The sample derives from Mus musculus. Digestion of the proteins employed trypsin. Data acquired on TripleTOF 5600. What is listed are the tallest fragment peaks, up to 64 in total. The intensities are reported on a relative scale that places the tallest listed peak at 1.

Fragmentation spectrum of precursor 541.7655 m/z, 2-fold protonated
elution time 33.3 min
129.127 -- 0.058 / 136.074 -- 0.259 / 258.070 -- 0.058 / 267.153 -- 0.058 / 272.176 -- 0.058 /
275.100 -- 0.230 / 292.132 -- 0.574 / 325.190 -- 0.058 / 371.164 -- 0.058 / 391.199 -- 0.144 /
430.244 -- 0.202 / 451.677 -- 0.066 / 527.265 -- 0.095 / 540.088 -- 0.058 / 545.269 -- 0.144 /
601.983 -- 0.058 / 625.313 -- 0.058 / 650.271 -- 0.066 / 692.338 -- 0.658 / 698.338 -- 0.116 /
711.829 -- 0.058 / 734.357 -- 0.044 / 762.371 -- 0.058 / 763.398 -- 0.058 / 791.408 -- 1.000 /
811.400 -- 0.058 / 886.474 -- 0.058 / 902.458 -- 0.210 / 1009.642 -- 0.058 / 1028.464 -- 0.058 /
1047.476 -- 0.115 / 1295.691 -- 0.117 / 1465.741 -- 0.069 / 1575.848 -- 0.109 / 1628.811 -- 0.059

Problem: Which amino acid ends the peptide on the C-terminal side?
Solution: Residue: arginine (R).

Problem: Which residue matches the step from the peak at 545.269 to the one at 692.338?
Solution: Taking the difference yields 147.069, in agreement with phenylalanine (F), residue mass 147.068.

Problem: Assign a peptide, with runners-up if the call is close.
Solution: YQVFDSAPR, probability 99%

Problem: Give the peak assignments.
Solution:
791.408,y7+
692.338,y6+
292.132,b2+
136.074,Imm-Y
275.100,b2-NH3+
430.244,y4+
391.199,b3+
545.269,y5+
527.265,y5-H2O+
272.176,y2+

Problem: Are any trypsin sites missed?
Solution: No missed cleavages.

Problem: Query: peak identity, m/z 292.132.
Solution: m/z 292.132, ion b2+, the first 2 residues (YQ), charge 1+.

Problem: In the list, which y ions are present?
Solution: y2, y4, y5, y6 and y7.

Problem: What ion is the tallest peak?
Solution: The ion observed at m/z 791.408 is y7+. It represents the last 7 residues (VFDSAPR), charge 1+.